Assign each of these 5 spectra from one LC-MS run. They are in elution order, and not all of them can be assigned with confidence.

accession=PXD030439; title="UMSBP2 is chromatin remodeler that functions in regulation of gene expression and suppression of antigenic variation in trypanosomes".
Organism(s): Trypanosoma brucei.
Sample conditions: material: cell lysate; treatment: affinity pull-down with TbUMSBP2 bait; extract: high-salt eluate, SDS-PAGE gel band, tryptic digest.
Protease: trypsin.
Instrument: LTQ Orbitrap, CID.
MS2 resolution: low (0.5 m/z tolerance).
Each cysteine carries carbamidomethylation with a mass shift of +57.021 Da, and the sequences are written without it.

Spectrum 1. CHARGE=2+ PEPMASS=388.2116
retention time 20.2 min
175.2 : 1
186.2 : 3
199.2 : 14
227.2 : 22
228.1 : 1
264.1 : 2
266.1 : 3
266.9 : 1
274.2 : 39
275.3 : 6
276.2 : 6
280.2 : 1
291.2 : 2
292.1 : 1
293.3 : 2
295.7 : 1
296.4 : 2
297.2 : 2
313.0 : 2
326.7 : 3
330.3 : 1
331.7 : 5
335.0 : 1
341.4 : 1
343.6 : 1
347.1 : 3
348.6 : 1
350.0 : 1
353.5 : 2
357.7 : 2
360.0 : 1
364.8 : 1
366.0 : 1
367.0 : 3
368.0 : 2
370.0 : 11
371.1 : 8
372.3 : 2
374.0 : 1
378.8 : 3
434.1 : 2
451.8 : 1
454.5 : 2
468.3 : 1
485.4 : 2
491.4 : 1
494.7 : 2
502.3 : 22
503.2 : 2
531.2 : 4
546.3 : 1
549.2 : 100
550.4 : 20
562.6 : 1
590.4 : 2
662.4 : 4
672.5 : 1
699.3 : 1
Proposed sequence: no confident match

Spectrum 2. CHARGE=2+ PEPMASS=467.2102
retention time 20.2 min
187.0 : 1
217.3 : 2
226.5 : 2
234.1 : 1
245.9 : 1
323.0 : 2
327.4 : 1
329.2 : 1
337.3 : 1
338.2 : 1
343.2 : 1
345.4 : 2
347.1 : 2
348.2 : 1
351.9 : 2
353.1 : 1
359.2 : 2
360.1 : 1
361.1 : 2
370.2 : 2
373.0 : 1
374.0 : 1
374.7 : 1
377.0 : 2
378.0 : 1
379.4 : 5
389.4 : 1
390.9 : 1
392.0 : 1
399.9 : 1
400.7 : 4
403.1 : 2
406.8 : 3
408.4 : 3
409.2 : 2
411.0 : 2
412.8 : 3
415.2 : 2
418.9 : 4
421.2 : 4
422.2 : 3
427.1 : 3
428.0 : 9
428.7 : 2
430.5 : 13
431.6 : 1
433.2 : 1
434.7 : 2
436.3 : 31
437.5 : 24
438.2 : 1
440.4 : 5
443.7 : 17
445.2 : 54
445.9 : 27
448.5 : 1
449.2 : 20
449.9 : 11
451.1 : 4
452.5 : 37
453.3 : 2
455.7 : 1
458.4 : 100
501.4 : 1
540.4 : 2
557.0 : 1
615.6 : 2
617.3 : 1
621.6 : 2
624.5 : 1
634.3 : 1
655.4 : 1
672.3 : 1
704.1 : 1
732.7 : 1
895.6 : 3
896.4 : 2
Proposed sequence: unknown

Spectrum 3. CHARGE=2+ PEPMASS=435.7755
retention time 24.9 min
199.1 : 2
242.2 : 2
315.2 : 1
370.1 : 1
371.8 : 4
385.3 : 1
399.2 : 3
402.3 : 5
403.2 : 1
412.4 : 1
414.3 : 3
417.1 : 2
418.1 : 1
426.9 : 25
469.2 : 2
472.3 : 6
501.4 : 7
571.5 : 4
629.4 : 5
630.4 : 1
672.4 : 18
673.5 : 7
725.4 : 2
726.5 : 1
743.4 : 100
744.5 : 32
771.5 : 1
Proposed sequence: none found

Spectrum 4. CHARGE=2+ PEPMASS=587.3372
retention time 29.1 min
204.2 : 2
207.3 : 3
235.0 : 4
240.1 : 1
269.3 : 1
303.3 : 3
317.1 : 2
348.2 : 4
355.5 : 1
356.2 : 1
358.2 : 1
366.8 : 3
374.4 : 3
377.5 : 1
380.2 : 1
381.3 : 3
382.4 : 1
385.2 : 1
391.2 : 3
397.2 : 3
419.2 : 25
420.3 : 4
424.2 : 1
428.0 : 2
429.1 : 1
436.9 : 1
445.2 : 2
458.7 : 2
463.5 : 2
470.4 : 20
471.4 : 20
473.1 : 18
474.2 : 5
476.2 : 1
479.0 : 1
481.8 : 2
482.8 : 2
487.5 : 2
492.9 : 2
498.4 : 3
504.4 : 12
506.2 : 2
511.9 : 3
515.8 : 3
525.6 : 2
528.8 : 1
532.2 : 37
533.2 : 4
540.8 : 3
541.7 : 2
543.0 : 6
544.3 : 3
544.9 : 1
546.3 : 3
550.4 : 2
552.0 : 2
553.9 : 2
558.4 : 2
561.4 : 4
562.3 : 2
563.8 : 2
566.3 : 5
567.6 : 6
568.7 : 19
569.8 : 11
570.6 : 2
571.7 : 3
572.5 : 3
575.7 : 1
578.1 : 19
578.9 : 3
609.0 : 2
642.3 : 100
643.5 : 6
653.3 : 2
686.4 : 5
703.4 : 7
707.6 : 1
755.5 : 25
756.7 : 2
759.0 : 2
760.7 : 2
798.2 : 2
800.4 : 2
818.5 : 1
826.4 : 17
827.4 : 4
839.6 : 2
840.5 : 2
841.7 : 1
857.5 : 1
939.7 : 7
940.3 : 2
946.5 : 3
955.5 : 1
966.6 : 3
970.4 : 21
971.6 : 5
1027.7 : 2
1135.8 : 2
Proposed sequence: unassigned

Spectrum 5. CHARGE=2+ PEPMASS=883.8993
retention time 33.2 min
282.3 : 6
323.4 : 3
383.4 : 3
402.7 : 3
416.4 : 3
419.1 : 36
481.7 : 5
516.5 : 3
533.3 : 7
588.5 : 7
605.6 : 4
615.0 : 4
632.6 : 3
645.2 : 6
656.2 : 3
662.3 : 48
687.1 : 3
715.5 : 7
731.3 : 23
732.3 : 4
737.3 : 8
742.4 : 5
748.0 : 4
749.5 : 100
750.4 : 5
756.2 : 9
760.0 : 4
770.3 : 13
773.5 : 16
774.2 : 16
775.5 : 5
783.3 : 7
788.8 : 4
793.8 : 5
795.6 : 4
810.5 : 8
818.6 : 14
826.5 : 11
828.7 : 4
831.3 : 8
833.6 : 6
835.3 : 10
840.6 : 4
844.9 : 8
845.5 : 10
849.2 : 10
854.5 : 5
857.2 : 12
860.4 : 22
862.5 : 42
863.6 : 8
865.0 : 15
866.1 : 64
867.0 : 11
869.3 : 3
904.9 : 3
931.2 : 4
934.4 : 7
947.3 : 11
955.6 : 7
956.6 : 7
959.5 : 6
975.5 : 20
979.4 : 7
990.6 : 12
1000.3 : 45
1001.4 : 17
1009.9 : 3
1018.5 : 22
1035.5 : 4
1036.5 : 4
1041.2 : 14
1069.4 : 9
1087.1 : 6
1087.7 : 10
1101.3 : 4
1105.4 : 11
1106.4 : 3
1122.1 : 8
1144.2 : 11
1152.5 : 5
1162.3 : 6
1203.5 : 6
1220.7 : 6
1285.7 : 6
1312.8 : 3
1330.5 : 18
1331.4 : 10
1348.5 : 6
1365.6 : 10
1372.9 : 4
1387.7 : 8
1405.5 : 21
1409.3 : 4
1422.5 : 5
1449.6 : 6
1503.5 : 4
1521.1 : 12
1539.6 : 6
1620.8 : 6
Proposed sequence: unidentified